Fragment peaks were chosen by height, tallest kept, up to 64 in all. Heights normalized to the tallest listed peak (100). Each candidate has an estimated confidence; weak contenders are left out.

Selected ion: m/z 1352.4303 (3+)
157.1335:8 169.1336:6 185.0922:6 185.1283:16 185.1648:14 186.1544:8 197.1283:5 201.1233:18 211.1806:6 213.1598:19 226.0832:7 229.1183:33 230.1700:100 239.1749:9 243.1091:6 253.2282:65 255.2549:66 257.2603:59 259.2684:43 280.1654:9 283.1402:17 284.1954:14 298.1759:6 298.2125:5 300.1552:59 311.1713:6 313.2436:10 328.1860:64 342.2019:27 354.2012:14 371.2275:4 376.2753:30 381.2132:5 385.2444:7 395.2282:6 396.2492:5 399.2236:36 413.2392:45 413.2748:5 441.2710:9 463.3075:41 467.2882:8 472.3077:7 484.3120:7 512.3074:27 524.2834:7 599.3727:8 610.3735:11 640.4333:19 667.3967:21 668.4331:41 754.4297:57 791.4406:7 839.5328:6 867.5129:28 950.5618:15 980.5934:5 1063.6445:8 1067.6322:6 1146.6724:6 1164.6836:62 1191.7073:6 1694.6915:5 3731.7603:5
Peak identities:
ion	m/z
y1	376.28
y2	463.31
y3	610.37
y4	667.40
y5	754.43
y6	867.51
y7	980.59
y8	1067.63
y9	1164.68
b2	213.16
b3	328.19
b4	441.27
b5	512.31
y9-H2O	1146.67
a2	185.16
a4	413.27
a5	484.31
int(PSL-H2O)	280.17
int(PGQ)	283.14
int(PSL)	298.18
int(LAI)	298.21
int(DLA)	300.16
int(PVN)	311.17
int(LDL)	342.20
int(LLSG)	371.23
int(LDLA)	413.24
int(PGQLQ)	524.28
int(PVNK(+229.16))	668.43
tag ion	230.17
Suggested sequence: VLDLAIPVNK(+229.16)PGQLQSFLLSGTQNQPSLLSGFSK(+229.16), probability 90%
Modified residues: a TMT 6/10/11-plex tag on K10 and a TMT 6/10/11-plex tag on K34
Molecular formula: C179[13C]8H306N44[15N]2O53
Calculated monoisotopic mass: 4054.2872 Da
Precursor mass error: -4.5 ppm
Intensity explained: 57%
Cleavages seen: 13 of 33
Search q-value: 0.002
Order taken from the database: V1-L2, I6-Q25

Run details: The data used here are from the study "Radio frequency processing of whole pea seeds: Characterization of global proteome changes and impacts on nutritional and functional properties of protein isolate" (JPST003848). The sample material stems from Lathyrus oleraceus subsp. oleraceus. Sample conditions: material: seed protein isolate. The digesting enzyme was trypsin. Recorded on Q Exactive.